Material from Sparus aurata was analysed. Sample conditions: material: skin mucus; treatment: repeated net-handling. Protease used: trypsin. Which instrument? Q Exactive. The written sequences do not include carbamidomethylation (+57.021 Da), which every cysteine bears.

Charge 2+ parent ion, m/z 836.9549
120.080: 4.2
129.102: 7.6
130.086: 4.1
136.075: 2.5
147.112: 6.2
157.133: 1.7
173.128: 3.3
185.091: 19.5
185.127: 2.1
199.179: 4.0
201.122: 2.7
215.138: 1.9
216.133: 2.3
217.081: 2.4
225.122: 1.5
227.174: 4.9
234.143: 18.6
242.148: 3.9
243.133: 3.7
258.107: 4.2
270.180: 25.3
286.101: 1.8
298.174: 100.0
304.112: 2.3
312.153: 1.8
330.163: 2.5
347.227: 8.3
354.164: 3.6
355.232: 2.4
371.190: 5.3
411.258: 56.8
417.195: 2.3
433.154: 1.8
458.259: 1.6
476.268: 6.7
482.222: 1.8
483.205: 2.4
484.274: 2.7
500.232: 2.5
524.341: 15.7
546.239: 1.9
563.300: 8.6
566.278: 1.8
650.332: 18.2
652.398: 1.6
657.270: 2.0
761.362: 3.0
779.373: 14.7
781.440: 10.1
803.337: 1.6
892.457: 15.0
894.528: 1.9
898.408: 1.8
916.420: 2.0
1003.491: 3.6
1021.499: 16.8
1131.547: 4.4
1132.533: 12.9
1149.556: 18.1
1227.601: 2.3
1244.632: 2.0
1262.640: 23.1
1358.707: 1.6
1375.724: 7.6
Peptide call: (ac)-AALLLQELESSEISK
Estimated confidence: 99%
Formula: C73H125N17O27; Calculated mass: 1671.8931 Da; Error: +1.3 ppm; Bonds covered: 13 of 14; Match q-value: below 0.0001; Observed mass: 1671.895 Da; Stretches of unproven order: A1-A2
Identified fragments:
m/z 129.102: y1-H2O
m/z 130.086: y1-NH3
m/z 147.112: y1
m/z 157.133: AL-CO internal
m/z 173.128: IS-CO internal
m/z 185.091: b2
m/z 185.127: AL internal
m/z 199.179: LL-CO internal
m/z 201.122: IS internal
m/z 215.138: EL-CO internal
m/z 216.133: y2-H2O
m/z 217.081: ES internal
m/z 225.122: EL-H2O internal
m/z 227.174: LL internal
m/z 234.143: y2
m/z 242.148: LQ internal
m/z 243.133: EL internal
m/z 258.107: QE internal
m/z 270.180: a3
m/z 286.101: ESS-H2O internal
m/z 298.174: b3
m/z 304.112: ESS internal
m/z 312.153: LES-H2O internal
m/z 330.163: LES internal
m/z 347.227: y3
m/z 355.232: LLQ internal
m/z 371.190: LQE internal
m/z 411.258: b4
m/z 417.195: LESS internal
m/z 433.154: ESSE internal
m/z 458.259: y4-H2O
m/z 476.268: y4
m/z 484.274: LLQE internal
m/z 500.232: QELE internal
m/z 524.341: b5
m/z 563.300: y5
m/z 566.278: y10-H2O++
m/z 650.332: y6
m/z 652.398: b6
m/z 761.362: y7-H2O
m/z 779.373: y7
m/z 781.440: b7
m/z 892.457: y8
m/z 894.528: b8
m/z 1003.491: y9-H2O
m/z 1021.499: y9
m/z 1131.547: y10-H2O
m/z 1132.533: y10-NH3
m/z 1149.556: y10
m/z 1244.632: y11-H2O
m/z 1262.640: y11
m/z 1358.707: y12-NH3
m/z 1375.724: y12